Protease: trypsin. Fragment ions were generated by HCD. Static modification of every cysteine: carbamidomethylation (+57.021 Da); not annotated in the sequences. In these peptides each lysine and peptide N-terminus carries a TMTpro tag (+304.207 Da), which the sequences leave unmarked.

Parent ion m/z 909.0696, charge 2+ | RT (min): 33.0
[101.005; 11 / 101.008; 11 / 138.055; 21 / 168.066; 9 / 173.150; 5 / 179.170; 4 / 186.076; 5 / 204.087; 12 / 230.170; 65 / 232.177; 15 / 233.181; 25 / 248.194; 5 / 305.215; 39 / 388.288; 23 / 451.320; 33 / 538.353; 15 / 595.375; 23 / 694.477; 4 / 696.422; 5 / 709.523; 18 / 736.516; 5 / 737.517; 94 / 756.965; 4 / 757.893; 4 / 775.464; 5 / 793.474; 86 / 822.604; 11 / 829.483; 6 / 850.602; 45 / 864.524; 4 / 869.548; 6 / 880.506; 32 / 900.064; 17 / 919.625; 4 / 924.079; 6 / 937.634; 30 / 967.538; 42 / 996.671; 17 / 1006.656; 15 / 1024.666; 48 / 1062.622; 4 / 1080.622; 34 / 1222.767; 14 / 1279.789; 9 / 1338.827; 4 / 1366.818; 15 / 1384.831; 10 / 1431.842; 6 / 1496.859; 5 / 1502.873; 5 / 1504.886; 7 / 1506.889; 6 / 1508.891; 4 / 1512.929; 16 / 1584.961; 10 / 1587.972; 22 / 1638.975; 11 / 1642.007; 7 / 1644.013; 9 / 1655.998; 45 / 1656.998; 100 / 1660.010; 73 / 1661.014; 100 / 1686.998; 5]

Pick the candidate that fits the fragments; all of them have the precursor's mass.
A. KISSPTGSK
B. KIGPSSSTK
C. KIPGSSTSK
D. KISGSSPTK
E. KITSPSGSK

The answer is A, KISSPTGSK.

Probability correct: 99%
Peak labels:
451.320  y1+ +K
538.353  y2+ +S
595.375  y3+ +G
696.422  y4+ +T
793.474  y5+ +P
880.506  y6+ +S
967.538  y7+ +S
1080.622  y8+ +I
737.517  b1+ +K
850.602  b2+ +I
937.634  b3+ +S
1024.666  b4+ +S
1222.767  b6+ +PT
1279.789  b7+ +G
1366.818  b8+ +S
775.464  y5-H2O+
1062.622  y8-H2O+
919.625  b3-H2O+
1006.656  b4-H2O+
709.523  a1+
822.604  a2+
996.671  a4+
1338.827  a8+
900.064  precursor-H2O++
305.215  whole tag